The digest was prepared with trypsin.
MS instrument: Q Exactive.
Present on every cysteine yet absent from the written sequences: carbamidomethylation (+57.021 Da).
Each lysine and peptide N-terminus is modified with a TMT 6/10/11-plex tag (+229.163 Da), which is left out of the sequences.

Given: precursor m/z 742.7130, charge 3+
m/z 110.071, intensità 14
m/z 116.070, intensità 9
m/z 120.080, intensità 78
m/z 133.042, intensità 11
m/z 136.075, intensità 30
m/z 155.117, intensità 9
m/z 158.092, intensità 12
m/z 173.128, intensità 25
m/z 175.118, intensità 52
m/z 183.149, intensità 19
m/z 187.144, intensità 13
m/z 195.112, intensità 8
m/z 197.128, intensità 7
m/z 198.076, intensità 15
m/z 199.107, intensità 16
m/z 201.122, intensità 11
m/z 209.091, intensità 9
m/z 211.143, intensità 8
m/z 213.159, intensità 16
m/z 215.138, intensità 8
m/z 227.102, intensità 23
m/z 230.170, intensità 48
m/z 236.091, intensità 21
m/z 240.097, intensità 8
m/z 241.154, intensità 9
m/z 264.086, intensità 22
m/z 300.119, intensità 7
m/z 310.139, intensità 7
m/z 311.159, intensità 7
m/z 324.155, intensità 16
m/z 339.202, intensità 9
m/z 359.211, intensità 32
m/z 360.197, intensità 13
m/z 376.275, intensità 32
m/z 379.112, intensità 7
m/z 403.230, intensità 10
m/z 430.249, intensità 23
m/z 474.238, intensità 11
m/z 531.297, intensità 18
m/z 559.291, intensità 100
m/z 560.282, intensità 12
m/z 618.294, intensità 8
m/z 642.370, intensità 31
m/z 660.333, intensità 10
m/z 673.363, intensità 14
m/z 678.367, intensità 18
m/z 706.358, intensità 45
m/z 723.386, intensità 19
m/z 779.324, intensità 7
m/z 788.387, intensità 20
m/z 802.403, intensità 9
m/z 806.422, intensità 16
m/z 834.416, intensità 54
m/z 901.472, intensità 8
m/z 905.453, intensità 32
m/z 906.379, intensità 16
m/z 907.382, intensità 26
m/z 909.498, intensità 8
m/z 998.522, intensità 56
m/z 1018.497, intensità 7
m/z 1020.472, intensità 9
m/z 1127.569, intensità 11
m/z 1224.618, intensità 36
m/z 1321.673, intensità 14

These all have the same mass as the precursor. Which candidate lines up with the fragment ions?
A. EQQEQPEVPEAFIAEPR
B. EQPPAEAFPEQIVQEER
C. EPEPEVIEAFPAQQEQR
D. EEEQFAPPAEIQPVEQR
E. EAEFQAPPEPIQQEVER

The answer is EAEFQAPPEPIQQEVER, option E. Looking at matched b and y ions, we get 2 for A, 5 for B, 3 for C, 4 for D and 15 for E.

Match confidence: 99%
Ions assigned: y1 = 175.118 | y3 = 403.230 | y5 = 660.333 | y6 = 788.387 | y7 = 901.472 | y8 = 998.522 | y9 = 1127.569 | y10 = 1224.618 | y11 = 1321.673 | b1 = 359.211 | b2 = 430.249 | b3 = 559.291 | b4 = 706.358 | b5 = 834.416 | b6 = 905.453 | y1-17 = 158.092 | a3 = 531.297 | a4 = 678.367 | a5 = 806.422 | int. PI-28 = 183.149 | int. PP = 195.112 | int. PE-28 = 199.107 | int. PE-18 = 209.091 | int. PI = 211.143 | int. PE = 227.102 | int. PPE = 324.155 | int. PIQ = 339.202 | imm F = 120.080 | intact tag = 230.170